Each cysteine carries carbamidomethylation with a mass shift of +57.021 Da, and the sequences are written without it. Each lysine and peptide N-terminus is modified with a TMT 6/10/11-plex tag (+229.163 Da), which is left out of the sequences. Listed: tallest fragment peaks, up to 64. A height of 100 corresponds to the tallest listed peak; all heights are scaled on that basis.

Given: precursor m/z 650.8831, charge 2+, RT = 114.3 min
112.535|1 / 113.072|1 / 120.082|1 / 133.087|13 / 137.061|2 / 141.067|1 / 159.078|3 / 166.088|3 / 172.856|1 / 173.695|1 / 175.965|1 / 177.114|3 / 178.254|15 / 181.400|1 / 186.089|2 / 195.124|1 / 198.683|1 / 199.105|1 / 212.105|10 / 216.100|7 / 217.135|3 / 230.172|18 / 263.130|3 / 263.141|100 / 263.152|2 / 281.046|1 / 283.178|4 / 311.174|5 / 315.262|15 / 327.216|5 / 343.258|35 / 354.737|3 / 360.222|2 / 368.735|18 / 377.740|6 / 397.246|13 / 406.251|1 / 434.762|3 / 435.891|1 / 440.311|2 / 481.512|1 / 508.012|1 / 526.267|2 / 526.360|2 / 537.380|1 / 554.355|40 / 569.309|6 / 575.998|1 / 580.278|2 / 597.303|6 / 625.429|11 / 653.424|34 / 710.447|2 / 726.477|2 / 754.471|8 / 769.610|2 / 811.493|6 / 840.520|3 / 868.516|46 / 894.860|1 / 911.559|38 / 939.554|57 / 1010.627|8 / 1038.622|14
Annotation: 120.082 (Imm-F) | 141.067 (internal TG-H2O) | 159.078 (internal TG) | 166.088 (y1) | 186.089 (internal GGA) | 212.105 (internal PN) | 216.100 (internal TGG) | 230.172 (whole tag) | 263.141 (y2) | 311.174 (internal PNV) | 315.262 (a1) | 343.258 (b1) | 440.311 (b2) | 526.267 (internal PNVTGG) | 526.360 (a3) | 554.355 (b3) | 625.429 (a4) | 653.424 (b4) | 726.477 (a5) | 754.471 (b5) | 811.493 (b6) | 840.520 (a7) | 868.516 (b7) | 911.559 (a8) | 939.554 (b8) | 1010.627 (a9) | 1038.622 (b9)
Best candidate: LPNVTGGAVPF, probability 0.99
Mods: only the fixed ones | Formula: C58[13C]4H98N13[15N]O16 | Monoisotopic mass: 1299.7390 Da | Precursor error: +9.7 ppm | Matched intensity: 78% | Protein match: Band 7 protein (Dhaf_0815, B8FWZ2) | Location: 261-271 | Species: Desulfitobacterium hafniense | Specificity: one end was not made by the enzyme | Stretches of unproven order: none

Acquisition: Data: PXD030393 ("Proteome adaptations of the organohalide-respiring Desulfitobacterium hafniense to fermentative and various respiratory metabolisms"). Species of origin: Desulfitobacterium hafniense DCB-2. Digested with trypsin. Recorded with HCD fragmentation (instrument: Orbitrap Fusion Lumos).